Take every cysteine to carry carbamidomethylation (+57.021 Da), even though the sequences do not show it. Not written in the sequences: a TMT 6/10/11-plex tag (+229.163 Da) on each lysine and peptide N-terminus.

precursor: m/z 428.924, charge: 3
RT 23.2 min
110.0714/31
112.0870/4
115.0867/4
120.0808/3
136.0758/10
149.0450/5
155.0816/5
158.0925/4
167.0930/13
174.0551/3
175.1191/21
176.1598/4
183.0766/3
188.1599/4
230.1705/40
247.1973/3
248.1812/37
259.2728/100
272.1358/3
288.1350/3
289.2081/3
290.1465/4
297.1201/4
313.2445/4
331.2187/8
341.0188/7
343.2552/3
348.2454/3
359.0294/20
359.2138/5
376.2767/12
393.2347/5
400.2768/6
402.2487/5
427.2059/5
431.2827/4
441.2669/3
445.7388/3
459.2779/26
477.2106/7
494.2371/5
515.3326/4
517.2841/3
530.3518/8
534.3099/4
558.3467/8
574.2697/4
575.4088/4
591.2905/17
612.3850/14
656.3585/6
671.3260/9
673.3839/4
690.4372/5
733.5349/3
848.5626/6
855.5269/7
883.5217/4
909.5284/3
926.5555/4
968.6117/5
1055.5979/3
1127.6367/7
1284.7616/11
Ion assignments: 112.0870 [R-NH3 immonium] | 158.0925 [y1-NH3] | 175.1191 [y1] | 230.1705 [tag ion] | 272.1358 [y2-NH3] | 331.2187 [a1] | 359.2138 [b1] | 402.2487 [y3] | 515.3326 [y4] | 517.2841 [b3] | 612.3850 [y5] | 656.3585 [b4-NH3] | 673.3839 [b4] | 855.5269 [y7] | 883.5217 [b6] | 909.5284 [y8-NH3] | 926.5555 [y8] | 1284.7616 [p]
First choice: EASRPLLNR, 0.99
Modifications: only the fixed ones; Monoisotopic mass: 1283.7513 Da; Bonds covered: 7 of 8; Residues the ladder does not order: L7-N8

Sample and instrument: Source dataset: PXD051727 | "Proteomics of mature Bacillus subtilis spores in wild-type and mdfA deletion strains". Origin (species): Bacillus subtilis PY79. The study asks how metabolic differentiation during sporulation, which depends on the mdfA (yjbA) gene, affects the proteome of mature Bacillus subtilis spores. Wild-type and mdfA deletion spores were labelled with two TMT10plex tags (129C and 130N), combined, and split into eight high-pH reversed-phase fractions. Proteins were cut into peptides with trypsin. Note that the instrument was Orbitrap Fusion.